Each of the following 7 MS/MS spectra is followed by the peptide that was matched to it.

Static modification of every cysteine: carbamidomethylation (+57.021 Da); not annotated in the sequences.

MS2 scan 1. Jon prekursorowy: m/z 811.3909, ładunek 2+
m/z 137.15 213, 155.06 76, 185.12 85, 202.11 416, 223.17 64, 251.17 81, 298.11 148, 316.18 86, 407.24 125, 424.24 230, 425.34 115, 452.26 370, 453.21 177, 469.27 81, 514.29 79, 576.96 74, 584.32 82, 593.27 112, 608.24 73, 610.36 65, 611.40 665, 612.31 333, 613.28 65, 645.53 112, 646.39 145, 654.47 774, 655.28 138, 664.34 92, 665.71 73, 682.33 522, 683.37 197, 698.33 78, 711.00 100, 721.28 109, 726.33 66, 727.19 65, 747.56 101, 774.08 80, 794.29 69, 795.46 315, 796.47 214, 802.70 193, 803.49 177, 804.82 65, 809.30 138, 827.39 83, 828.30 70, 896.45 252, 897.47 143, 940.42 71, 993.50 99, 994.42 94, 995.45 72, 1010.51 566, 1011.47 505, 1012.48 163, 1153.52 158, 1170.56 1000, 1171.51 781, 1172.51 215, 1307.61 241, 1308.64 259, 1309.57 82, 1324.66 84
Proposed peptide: SNIHCNTIAPNAGSR(+10), probability 0.99
Calculated mass: 1620.7666 Da | Taxon: Homo sapiens | Residues whose order the peaks leave open: S1-N2, N11-S14
Labelled peaks: y1 (185.12) | y5 (514.29) | y6 (611.40) | y7 (682.33) | y8 (795.46) | y9 (896.45) | y10 (1010.51) | y11 (1170.56) | y12 (1307.61) | y12^2+ (654.47) | y13^2+ (711.00) | b2 (202.11) | b4 (452.26) | b6 (726.33) | b7 (827.39) | b8 (940.42) | y6-18 (593.27) | y7-18 (664.34) | y11-17 (1153.52) | y11-18^2+ (576.96) | b3-17 (298.11) | b7-18 (809.30) | a4 (424.24) | a5 (584.32) | a6 (698.33) | b9-18 or y10-17 (993.50) | parent-18^2+ (802.70) | y7 isotope (683.37) | y9 isotope (897.47) | y11 isotope (1171.51)

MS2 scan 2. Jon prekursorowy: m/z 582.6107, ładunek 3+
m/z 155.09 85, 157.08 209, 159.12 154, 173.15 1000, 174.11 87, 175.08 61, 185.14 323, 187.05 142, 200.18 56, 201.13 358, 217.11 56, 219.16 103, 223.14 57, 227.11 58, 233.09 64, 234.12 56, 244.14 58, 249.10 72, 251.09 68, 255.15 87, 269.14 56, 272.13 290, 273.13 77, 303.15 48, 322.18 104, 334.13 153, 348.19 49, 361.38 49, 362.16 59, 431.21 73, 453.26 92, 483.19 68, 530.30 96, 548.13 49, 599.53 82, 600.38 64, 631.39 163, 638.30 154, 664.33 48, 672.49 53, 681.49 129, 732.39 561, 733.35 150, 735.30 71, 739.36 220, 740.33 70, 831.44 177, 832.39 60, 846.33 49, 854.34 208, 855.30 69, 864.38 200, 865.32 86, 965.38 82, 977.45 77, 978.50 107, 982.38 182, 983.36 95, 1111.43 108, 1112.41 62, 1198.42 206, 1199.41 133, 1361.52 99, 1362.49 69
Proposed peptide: TVAIYSEQDTGQMHR(+10), probability 0.99
Calculated mass: 1744.8078 Da | Taxon: Homo sapiens | Residues whose order the peaks leave open: T1-V2, G11-Q12
Labelled peaks: y1 (185.14) | y2 (322.18) | y3 (453.26) | y3^2+ (227.11) | y5 (638.30) | y6 (739.36) | y7 (854.34) | y8 (982.38) | y9 (1111.43) | y10 (1198.42) | y10^2+ (599.53) | y11 (1361.52) | y11^2+ (681.49) | b2 (201.13) | b3 (272.13) | y8-17 (965.38) | b3-17 (255.15) | b5-18 (530.30) | a2 (173.15) | a3 (244.14) | y6 isotope (740.33) | y7 isotope (855.30) | y8 isotope (983.36) | y9 isotope (1112.41) | y10 isotope (1199.41) | y11 isotope (1362.49)

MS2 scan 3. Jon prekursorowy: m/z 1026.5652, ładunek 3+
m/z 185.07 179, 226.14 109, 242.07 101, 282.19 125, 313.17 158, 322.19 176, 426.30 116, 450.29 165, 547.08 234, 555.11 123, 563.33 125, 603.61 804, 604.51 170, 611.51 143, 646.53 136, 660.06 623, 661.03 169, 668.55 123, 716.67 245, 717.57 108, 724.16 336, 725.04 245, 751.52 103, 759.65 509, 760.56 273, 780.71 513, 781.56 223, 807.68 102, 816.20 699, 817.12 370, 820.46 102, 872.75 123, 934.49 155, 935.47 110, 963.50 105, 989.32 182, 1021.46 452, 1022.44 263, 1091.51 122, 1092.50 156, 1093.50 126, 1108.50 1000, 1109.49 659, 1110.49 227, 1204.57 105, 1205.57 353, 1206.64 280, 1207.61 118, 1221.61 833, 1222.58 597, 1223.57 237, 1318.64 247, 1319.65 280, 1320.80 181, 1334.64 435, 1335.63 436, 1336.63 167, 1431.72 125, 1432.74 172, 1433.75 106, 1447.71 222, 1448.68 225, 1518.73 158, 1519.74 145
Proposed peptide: IPQVTTHWLEILQALLLSSNQELQHR(+10), probability 0.98
Calculated mass: 3076.6697 Da | Taxon: Homo sapiens | Residues whose order the peaks leave open: I1-W8, L9-E10, Q21-E22
Labelled peaks: y1 (185.07) | y2 (322.19) | y3 (450.29) | y4 (563.33) | y4^2+ (282.19) | y6 (820.46) | y7 (934.49) | y8 (1021.46) | y9 (1108.50) | y10 (1221.61) | y10^2+ (611.51) | y11 (1334.64) | y12 (1447.71) | y13 (1518.73) | y13^2+ (759.65) | b8 (963.50) | b10 (1205.57) | b10^2+ (603.61) | b11 (1318.64) | b11^2+ (660.06) | b12 (1431.72) | b12^2+ (716.67) | b13^2+ (780.71) | b14^2+ (816.20) | b15^2+ (872.75) | y9-17 (1091.51) | y10-17 (1204.57) | y8 isotope (1022.44) | y9 isotope (1109.49) | b10 isotope (1206.64) | y10 isotope (1222.58) | y11 isotope (1335.63) | y12 isotope (1448.68) | y13 isotope (1519.74)

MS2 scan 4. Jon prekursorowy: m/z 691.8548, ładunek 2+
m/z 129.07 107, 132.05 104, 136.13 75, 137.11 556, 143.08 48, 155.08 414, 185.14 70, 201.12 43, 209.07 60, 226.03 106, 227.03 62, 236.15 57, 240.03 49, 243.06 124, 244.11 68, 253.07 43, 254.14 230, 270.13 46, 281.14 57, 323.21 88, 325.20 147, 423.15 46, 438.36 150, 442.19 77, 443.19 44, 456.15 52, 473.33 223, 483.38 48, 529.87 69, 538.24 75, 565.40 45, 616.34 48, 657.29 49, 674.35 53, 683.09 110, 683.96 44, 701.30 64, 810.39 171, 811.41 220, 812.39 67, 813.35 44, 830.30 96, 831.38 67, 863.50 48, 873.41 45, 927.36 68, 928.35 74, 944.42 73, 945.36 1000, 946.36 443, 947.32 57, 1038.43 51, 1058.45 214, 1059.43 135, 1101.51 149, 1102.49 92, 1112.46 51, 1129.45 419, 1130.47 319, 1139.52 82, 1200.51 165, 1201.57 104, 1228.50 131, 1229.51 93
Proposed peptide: NR(+10)QEYEDIAVK(+8), probability 0.99
Calculated mass: 1381.6957 Da | Taxon: Homo sapiens | Residues whose order the peaks leave open: N1-R2, Q3-E4
Labelled peaks: y1 (155.08) | y2 (254.14) | y3 (325.20) | y4 (438.36) | y7^2+ (423.15) | y9 (1102.49) | b2 (281.14) | b4 (538.24) | b5 (701.30) | b6 (830.30) | b7 (945.36) | b7^2+ (473.33) | b8 (1058.45) | b9 (1129.45) | b10 (1228.50) | y1-18 (137.11) | y2-18 (236.15) | b7-18 (927.36) | b7-17 (928.35) | b9-17 (1112.46) | a2 (253.07) | a9 (1101.51) | a10 (1200.51) | parent-18^2+ (683.09) | imm. Y (136.13) | b6 isotope (831.38) | b7 isotope (946.36) | b8 isotope (1059.43) | b9 isotope (1130.47) | b10 isotope (1229.51)

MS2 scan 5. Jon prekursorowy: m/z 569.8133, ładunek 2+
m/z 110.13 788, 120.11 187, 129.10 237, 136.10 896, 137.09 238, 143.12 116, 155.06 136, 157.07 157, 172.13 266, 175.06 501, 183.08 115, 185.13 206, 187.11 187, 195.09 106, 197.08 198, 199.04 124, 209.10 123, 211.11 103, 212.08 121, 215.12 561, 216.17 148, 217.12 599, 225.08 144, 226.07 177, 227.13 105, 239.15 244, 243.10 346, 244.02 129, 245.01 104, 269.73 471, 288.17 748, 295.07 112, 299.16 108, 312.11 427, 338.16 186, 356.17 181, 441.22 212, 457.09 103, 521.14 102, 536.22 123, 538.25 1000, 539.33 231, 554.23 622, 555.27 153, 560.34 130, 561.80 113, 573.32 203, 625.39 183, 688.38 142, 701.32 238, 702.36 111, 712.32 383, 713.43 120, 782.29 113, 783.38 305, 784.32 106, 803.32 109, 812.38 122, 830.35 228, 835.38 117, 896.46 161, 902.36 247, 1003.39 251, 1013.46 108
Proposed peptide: ELLASAPTGSGK(+8), probability 0.99
Calculated mass: 1137.6121 Da | Taxon: Homo sapiens | Residues whose order the peaks leave open: E1-L2, T8-G9
Labelled peaks: y1 (155.06) | y2 (212.08) | y3 (299.16) | y5 (457.09) | y6 (554.23) | y7 (625.39) | y8 (712.32) | y9 (783.38) | y10 (896.46) | b2 (243.10) | y2-17 (195.09) | y6-18 (536.22) | b2-18 (225.08) | a2 (215.12) | a9 (812.38) | b3-18 or y4-18 (338.16) | y4 or b3 (356.17) | y6 isotope (555.27) | y8 isotope (713.43) | y9 isotope (784.32)

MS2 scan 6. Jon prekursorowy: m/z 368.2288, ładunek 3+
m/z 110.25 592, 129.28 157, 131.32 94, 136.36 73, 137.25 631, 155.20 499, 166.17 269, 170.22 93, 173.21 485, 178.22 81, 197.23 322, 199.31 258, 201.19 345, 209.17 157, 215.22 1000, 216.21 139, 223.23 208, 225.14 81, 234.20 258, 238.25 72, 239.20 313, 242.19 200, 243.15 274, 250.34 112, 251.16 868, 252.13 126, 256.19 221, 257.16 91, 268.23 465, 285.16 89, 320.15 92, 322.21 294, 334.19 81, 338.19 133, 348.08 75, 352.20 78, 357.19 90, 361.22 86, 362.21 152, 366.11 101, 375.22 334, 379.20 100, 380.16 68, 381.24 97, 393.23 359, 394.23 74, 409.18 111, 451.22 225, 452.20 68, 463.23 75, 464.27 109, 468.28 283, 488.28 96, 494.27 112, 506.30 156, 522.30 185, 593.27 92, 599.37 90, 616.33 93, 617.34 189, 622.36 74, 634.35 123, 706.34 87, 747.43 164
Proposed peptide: LEILQIHTK(+8), probability 0.99
Calculated mass: 1101.6637 Da | Taxon: Homo sapiens | Residues whose order the peaks leave open: L1-E2
Labelled peaks: y1 (155.20) | y2 (256.19) | y3 (393.23) | y3^2+ (197.23) | y4 (506.30) | y5 (634.35) | y6 (747.43) | b2 (243.15) | y2-18 (238.25) | y2-17 (239.20) | y3-18 (375.22) | b2-18 (225.14) | b3-18 (338.19) | a2 (215.22) | imm. H (110.25) | y3 isotope (394.23)

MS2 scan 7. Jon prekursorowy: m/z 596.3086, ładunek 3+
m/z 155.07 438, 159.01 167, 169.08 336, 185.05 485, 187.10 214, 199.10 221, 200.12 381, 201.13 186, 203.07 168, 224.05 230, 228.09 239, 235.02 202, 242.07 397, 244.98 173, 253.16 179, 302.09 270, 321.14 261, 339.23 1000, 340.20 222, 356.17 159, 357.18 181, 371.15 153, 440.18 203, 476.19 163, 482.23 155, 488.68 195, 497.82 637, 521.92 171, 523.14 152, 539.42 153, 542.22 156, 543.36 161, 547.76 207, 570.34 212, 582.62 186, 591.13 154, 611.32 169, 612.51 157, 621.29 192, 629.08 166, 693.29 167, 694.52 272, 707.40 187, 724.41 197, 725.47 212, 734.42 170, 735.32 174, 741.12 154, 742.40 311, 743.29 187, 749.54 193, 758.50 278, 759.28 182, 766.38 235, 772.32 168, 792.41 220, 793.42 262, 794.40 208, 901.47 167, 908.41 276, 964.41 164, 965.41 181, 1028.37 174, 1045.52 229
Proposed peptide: K(+8)FEESIHDVAFHPSK(+8), probability 0.99
Calculated mass: 1785.9021 Da | Taxon: Homo sapiens | Residues whose order the peaks leave open: K1-E4, S5-I6, A10-F11
Labelled peaks: y1 (155.07) | y2 (242.07) | y3 (339.23) | y4 (476.19) | y7 (793.42) | y8 (908.41) | y9 (1045.52) | b4 (542.22) | b6 (742.40) | b7^2+ (440.18) | b8^2+ (497.82) | b9^2+ (547.76) | b5-18 (611.32) | b6 isotope (743.29)

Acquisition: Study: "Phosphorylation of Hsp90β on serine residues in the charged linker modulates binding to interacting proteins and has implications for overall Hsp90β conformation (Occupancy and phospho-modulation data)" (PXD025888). Organism: Homo sapiens. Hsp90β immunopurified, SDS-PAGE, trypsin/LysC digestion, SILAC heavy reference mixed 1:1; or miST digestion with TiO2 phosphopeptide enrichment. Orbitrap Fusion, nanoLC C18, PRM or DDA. Instrument: Orbitrap Fusion. Fragment masses are of low resolution, good to about 0.5 m/z.